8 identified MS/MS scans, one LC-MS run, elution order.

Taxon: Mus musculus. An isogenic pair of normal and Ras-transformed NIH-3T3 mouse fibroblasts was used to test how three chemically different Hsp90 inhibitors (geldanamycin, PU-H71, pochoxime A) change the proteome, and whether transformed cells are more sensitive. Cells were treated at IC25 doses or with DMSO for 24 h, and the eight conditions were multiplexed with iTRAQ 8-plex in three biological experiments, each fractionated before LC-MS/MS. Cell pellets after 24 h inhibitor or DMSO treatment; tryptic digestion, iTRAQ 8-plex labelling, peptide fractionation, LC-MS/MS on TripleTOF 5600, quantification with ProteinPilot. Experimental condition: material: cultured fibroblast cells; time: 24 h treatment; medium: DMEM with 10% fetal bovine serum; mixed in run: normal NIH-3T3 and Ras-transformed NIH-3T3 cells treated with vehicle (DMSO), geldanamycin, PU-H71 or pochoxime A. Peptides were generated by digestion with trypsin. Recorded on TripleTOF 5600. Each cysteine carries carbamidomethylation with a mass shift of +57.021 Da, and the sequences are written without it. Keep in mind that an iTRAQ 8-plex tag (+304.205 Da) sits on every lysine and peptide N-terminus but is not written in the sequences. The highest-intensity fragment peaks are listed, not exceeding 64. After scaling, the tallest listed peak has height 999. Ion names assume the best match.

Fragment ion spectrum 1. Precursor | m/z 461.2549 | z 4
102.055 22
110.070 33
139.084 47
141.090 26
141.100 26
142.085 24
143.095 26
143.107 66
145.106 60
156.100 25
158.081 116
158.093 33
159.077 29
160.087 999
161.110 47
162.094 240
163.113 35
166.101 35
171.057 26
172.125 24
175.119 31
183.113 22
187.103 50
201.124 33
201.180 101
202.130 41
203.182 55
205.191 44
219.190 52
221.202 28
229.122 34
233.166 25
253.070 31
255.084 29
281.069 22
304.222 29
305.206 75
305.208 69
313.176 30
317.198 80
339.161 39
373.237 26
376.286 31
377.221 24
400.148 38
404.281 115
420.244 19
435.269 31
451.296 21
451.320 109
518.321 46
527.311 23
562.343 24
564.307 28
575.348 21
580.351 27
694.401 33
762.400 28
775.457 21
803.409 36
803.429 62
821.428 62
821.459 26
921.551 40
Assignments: 102.055 = imm(E); 376.286 = a1; 404.281 = b1; 451.320 = y1; 518.321 = b3; 562.343 = y2-18; 580.351 = y2; 694.401 = y3; 775.457 = y4-18; 803.429 = b6-18; 821.428 = b6
Possible sequences:
* VGGTSDVEVNEK | 90%
Bonds covered: 6 of 11

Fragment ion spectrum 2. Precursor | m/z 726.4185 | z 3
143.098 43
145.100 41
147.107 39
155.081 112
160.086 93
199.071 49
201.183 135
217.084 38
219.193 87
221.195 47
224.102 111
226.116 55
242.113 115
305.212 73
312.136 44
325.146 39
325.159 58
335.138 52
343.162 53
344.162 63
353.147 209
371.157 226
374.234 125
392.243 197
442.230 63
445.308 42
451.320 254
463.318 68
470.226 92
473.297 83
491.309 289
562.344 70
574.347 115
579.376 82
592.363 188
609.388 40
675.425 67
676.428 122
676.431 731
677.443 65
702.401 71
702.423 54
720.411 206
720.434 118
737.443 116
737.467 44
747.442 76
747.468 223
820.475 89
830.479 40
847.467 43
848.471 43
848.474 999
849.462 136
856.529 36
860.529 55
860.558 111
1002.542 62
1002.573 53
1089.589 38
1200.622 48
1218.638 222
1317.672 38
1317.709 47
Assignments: 155.081 = int PG; 199.071 = int SE-18; 217.084 = int SE; 224.102 = int PGS-18; 242.113 = int PGS; 305.212 = whole tag; 371.157 = int PGSE; 374.234 = y4(2+); 392.243 = b1; 451.320 = y1; 463.318 = a2; 470.226 = int PGSEV; 473.297 = b2-18; 491.309 = b2; 562.344 = y2-17; 574.347 = b3-18; 579.376 = y2; 592.363 = b3; 676.431 = y3; 702.401 = b4-18; 720.411 = b4; 747.468 = y4; 830.479 = b5-18; 848.474 = b5; 860.558 = y5; 1002.542 = b7; 1089.589 = b8; 1200.622 = b9-18; 1218.638 = b9; 1317.709 = b10
Possible sequences:
* SVTQQPGSEVIAPQK | 99%
Bonds covered: 13 of 14

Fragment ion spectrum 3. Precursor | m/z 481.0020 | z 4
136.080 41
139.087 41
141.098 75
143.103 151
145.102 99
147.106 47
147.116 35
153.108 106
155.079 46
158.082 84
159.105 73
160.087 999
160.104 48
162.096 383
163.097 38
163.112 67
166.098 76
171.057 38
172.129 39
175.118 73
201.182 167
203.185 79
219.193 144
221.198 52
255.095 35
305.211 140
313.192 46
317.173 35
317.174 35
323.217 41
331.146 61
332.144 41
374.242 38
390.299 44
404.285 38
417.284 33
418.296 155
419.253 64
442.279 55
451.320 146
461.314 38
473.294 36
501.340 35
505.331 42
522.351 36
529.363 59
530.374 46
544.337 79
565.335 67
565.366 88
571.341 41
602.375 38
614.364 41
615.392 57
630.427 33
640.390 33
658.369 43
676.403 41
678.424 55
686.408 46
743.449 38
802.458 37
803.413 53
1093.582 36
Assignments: 305.211 = whole tag; 390.299 = a1; 418.296 = b1; 451.320 = y1; 501.340 = b2-64; 565.335 = b2; 565.366 = y2; 676.403 = y3-18; 678.424 = b3
Possible sequences:
* LM[+15.9949]IEM[+15.9949]DGTENK | 90%
Bonds covered: 5 of 10

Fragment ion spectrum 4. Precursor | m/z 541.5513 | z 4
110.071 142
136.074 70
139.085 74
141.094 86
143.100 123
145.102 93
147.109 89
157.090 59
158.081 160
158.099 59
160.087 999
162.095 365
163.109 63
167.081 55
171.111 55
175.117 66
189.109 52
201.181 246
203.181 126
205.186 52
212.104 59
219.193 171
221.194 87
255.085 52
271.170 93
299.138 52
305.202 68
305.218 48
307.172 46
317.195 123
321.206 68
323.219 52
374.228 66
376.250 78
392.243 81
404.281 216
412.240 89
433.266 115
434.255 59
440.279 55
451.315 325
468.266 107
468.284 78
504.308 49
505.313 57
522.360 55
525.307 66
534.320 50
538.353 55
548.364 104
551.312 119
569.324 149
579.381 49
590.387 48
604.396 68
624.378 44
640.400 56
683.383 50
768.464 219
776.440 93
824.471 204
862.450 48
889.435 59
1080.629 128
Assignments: 136.074 = imm(Y); 305.218 = whole tag; 440.279 = a1; 451.315 = y1; 468.284 = b1; 522.360 = y2; 551.312 = b2-18; 569.324 = b2; 579.381 = y3; 1080.629 = y8-17
Possible sequences:
* YTPSQQGVAFNSGAK | 90%
Bonds covered: 5 of 14

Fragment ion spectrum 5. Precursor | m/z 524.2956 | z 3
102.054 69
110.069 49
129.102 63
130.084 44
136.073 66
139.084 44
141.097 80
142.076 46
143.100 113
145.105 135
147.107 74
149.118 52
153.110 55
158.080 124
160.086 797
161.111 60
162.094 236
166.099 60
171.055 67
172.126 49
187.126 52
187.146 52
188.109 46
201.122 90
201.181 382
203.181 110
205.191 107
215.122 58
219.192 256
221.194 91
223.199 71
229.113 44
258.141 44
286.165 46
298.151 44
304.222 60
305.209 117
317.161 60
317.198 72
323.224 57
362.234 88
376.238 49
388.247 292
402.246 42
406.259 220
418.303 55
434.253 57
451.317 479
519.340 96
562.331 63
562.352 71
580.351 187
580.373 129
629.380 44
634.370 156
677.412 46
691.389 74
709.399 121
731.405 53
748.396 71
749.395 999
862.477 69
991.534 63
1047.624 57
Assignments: 102.054 = imm(E); 305.209 = whole tag; 406.259 = b1; 451.317 = y1; 519.340 = b2; 562.352 = y2-18; 580.351 = y2; 634.370 = b3; 691.389 = y3-18; 709.399 = y3; 749.395 = b4; 862.477 = b5
Possible sequences:
* TIDDLEEK | 99%
Bonds covered: 7 of 7

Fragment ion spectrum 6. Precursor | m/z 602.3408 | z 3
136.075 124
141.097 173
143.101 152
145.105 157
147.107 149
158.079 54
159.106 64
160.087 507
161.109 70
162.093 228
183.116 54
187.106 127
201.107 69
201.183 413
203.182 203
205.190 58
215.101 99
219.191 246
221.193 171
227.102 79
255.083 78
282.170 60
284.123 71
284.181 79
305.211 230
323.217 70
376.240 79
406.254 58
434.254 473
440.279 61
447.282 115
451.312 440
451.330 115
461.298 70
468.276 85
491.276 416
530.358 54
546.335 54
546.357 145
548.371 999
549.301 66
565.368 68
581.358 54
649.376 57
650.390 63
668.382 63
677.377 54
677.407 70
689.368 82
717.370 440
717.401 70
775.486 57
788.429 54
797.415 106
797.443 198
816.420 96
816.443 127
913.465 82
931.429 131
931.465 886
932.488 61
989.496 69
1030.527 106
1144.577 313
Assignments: 136.075 = imm(Y); 305.211 = whole tag; 440.279 = a1; 451.312 = y1; 468.276 = b1; 565.368 = y2; 581.358 = b2; 650.390 = b3-18; 668.382 = b3; 677.377 = y3-17; 797.443 = b4
Possible sequences:
* YLSEVASGENK | 90%
Bonds covered: 6 of 10

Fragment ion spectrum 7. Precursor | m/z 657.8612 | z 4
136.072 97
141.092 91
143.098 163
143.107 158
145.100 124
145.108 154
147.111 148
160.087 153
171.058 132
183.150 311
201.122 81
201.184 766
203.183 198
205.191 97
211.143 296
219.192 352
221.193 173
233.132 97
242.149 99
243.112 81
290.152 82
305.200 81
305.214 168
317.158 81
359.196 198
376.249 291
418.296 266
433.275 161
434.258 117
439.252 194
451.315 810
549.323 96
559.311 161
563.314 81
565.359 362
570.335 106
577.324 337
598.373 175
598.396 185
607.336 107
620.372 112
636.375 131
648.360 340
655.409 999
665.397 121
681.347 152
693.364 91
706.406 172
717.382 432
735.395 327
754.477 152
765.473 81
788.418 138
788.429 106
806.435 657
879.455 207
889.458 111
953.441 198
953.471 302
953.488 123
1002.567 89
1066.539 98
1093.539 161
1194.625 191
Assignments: 183.150 = int PL-28; 211.143 = int PL; 242.149 = int LQ; 305.214 = whole tag; 376.249 = b1; 433.275 = b2; 439.252 = int PLLD; 451.315 = y1; 559.311 = b4-18; 577.324 = b4; 598.396 = y2; 620.372 = a5; 648.360 = b5; 655.409 = y3; 717.382 = b6-18; 735.395 = b6; 754.477 = y4; 788.418 = b7-18; 806.435 = b7; 953.471 = b8; 1066.539 = b9; 1194.625 = b10
Possible sequences:
* AGGSASAM[+15.9949]LQPLLDNQVGFK | 99%
Bonds covered: 13 of 19

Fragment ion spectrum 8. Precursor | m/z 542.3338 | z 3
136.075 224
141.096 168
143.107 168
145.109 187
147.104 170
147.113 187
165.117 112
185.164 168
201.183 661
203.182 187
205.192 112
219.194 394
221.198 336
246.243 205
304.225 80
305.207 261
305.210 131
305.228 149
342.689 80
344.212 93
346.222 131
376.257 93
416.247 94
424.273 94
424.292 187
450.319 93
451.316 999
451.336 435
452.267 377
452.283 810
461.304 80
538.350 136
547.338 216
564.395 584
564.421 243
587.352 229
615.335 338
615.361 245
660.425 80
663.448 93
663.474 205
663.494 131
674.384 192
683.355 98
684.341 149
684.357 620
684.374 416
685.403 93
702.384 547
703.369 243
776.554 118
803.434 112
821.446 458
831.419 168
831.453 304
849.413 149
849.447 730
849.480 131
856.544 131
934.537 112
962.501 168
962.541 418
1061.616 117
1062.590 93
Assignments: 136.075 = imm(Y); 424.292 = a1; 451.316 = y1; 452.283 = b1; 564.395 = y2; 587.352 = y7(2+); 615.335 = b2; 663.474 = y3; 674.384 = a3; 684.374 = b3-18; 702.384 = b3; 776.554 = y4; 821.446 = a4; 831.419 = b4-18; 849.447 = b4; 934.537 = a5; 962.541 = b5; 1061.616 = b6
Possible sequences:
* FYSFLVLK | 99%
Bonds covered: 7 of 7